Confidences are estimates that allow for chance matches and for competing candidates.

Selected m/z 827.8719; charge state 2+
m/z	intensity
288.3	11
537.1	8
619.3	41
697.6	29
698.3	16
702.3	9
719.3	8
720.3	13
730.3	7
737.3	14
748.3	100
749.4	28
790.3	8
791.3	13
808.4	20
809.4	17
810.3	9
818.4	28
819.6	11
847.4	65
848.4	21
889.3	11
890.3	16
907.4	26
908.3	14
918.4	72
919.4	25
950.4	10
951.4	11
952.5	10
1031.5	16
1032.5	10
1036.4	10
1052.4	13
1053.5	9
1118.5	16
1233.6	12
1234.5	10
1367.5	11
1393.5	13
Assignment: FNC[Carbamidomethyl]DSLAVESEDLR
ID confidence: 99%
Modifications: carbamidomethylation on C3; Precursor mass error: -0.7 ppm; Explained intensity: 80%; Order not shown by the fragments: F1-N2, S10-D12, L13-R14
Identified fragments: 288.3 y2, 619.3 y5, 748.3 y6, 847.4 y7, 918.4 y8, 1031.5 y9, 1118.5 y10, 1233.6 y11, 1393.5 y12, 697.6 y12(2+), 537.1 b4, 737.3 b6, 808.4 b7, 907.4 b8, 1036.4 b9, 1367.5 b12, 730.3 y6-H2O, 719.3 b6-H2O, 720.3 b6-NH3, 790.3 b7-H2O, 791.3 b7-NH3, 889.3 b8-H2O, 890.3 b8-NH3, 749.4 y6+i, 848.4 y7+i, 908.3 b8+i, 919.4 y8+i, 1032.5 y9+i

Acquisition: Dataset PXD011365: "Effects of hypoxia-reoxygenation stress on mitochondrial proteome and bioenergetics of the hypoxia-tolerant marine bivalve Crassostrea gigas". The specimen is from Magallana gigas. Sample details: material: gill mitochondria; extract: phosphoprotein-enriched mitochondrial proteins. enzyme=trypsin. MS2 resolution: low (0.5 m/z tolerance).